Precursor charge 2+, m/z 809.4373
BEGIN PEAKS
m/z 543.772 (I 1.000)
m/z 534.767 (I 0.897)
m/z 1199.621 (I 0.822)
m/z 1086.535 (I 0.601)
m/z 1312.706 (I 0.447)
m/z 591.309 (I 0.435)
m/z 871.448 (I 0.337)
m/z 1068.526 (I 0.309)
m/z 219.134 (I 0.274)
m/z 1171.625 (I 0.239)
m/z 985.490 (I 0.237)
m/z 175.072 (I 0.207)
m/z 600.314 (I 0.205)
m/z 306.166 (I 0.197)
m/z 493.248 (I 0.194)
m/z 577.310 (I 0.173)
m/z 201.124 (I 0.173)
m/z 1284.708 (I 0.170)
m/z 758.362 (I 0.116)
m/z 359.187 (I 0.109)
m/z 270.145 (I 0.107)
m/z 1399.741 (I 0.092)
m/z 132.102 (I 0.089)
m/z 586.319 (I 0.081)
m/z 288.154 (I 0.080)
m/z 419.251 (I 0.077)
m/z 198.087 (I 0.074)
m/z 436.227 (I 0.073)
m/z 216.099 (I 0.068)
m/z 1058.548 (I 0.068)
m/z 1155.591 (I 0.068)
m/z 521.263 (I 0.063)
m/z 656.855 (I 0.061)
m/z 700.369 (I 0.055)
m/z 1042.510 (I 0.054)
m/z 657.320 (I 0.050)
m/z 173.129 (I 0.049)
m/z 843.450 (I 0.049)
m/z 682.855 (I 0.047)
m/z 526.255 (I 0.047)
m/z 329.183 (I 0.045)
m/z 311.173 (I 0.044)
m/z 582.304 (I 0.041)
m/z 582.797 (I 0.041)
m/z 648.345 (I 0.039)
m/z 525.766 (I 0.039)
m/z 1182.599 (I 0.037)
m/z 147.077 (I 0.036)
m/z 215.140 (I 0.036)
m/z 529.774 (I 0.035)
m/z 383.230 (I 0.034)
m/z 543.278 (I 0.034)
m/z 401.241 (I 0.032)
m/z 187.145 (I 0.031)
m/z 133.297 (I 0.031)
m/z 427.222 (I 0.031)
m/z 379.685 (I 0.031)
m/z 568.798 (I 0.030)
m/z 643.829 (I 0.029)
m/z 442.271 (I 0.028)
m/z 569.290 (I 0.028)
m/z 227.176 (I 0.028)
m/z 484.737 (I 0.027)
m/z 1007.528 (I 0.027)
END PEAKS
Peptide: AMRPSNTLNTIISSI
P(correct): 99%
Mods: none | Molecular formula: C68H120N20O23S | Precursor error: +2.8 ppm | Intensity explained: 88% | Backbone bonds with an ion: 10 of 14 | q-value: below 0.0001 | From protein: Isocitrate dehydrogenase [NADP] (Celly_0015, F0RFA8) | Position in protein: 722-736 | Organism: Cellulophaga lytica | Residues whose order the peaks leave open: A1-R3, P4-N6
Matched peaks:
mz,ion
132.102,y1
147.077,SS-CO internal
175.072,SS internal
187.145,TL-CO internal
198.087,NT-H2O internal
201.124,y2-H2O
215.140,TL internal
216.099,NT internal
219.134,y2
227.176,II internal
288.154,y3-H2O
306.166,y3
311.173,NTL-H2O internal
329.183,NTL internal
359.187,b3
379.685,b7 2+
401.241,y4-H2O
419.251,y4
427.222,b8-H2O 2+
436.227,b8 2+
484.737,b9-NH3 2+
493.248,b9 2+
534.767,b10-H2O 2+
543.772,b10 2+
591.309,b11-H2O 2+
600.314,b11 2+
648.345,b12-NH3 2+
656.855,b12 2+
657.320,b6
700.369,b13 2+
758.362,b7
843.450,a8
871.448,b8
985.490,b9
1058.548,a10
1068.526,b10-H2O
1086.535,b10
1171.625,a11
1182.599,b11-NH3
1199.621,b11
1284.708,a12
1312.706,b12
1399.741,b13

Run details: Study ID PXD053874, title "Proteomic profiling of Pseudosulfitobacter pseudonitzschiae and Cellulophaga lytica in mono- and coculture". The study's record names Cellulophaga lytica and Pseudosulfitobacter pseudonitzschiae. Conditions of this sample: material: cells from agar colonies; medium: RMAR agar (1.2% agar). Protein digestion was performed with trypsin. Acquisition details: instrument Orbitrap Exploris 480, fragmentation HCD.